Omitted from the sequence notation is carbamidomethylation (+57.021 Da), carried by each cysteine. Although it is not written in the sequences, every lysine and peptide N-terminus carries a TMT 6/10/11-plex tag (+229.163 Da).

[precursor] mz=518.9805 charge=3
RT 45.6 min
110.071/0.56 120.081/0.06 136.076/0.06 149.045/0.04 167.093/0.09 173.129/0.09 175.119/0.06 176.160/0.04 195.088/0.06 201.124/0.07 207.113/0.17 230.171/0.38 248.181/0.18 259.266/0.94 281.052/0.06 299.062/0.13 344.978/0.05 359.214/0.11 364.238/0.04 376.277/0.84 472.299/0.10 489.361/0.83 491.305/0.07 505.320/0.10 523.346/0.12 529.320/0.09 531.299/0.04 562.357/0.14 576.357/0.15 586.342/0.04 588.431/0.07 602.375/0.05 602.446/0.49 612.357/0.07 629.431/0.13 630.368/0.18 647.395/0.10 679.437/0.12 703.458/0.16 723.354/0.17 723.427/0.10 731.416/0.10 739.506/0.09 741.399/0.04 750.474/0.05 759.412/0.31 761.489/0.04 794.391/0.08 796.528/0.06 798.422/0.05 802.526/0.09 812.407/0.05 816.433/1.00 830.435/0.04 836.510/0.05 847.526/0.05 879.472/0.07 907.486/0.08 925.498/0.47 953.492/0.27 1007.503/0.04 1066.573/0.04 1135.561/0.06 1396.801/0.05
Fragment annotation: 110.071 is Imm-H | 167.093 is int(GH-CO) | 195.088 is int(GH) | 230.171 is cleaved tag | 359.214 is b1 | 364.238 is int(HLI) | 376.277 is y1 | 472.299 is b2 | 489.361 is y2 | 529.320 is b3 | 602.375 is a4 | 602.446 is y3 | 612.357 is b4-H2O | 630.368 is b4 | 731.416 is a5 | 739.506 is y4 | 741.399 is b5-H2O | 759.412 is b5 | 796.528 is y5 | 798.422 is b6-H2O | 816.433 is b6 | 925.498 is a7 | 953.492 is b7 | 1066.573 is b8
Best hit: ELGTEGHLIK (99%)
Formula: C64[13C]8H121N15[15N]2O20; Precursor mass error: +0.9 ppm; Bond coverage: 9 of 9; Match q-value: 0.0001; Protein match: DNA integrity scanning protein DisA (disA, P37573)

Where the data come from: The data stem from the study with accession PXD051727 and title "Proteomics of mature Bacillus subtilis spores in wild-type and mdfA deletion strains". The biological source of the sample is Bacillus subtilis PY79. Sample details: strain: PY79; material: mature spores; extract: high pH reversed-phase peptide fraction; fraction: 3. The digest was prepared with trypsin. Measured on Orbitrap Fusion.